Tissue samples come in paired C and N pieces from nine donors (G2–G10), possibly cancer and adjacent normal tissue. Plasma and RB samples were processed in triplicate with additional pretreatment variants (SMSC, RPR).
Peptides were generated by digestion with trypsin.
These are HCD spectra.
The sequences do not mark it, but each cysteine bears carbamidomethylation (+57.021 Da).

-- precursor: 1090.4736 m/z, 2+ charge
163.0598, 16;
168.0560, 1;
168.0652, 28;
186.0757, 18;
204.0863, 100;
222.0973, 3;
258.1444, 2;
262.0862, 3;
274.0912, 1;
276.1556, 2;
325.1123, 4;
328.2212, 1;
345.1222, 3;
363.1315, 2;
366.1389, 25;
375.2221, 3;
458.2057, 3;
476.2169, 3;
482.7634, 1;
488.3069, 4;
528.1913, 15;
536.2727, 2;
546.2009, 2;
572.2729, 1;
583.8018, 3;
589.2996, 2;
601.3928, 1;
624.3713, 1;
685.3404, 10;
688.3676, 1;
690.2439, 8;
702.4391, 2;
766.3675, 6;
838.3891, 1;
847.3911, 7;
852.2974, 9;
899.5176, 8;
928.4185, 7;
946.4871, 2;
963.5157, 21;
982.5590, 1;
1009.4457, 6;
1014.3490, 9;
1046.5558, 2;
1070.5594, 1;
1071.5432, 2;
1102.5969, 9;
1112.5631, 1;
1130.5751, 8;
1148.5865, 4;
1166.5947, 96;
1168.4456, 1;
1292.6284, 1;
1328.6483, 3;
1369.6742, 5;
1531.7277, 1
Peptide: N[Glycan:HexNAc2Hex5]M[Oxidation]TLLVEK (0.90)
PTMs: an N-glycan of composition HexNAc2Hex5 on N1 and oxidation on M2
Molecular formula: C87H150N12O49S
Monoisotopic mass: 2178.9335 Da
Precursor mass error: -0.4 ppm
Intensity explained: 78%
Cleavages seen: 5 of 7
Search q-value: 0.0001
Order not shown by the fragments: N1-M2, E7-K8
Assignments:
* 276.1556 = y2
* 375.2221 = y3
* 488.3069 = y4
* 601.3928 = y5
* 702.4391 = y6
* 262.0862 = b2
* 363.1315 = b3
* 476.2169 = b4
* 589.2996 = b5
* 688.3676 = b6
* 258.1444 = y2-H2O
* 345.1222 = b3-H2O
* 458.2057 = b4-H2O
* 572.2729 = b5-NH3
* 624.3713 = b6-CH4SO
* 168.0652 = ox HexNAc-2H2O
* 186.0757 = ox HexNAc-H2O
* 204.0863 = ox HexNAc
* 366.1389 = ox HexHexNAc
* 528.1913 = ox Hex2HexNAc
* 583.8018 = Y1++
* 685.3404 = Y2++
* 766.3675 = Y3++
* 847.3911 = Y4++
* 928.4185 = Y5++
* 963.5157 = Y0
* 1166.5947 = Y1
* 1369.6742 = Y2
* 1531.7277 = Y3
* 328.2212 = internal-TLL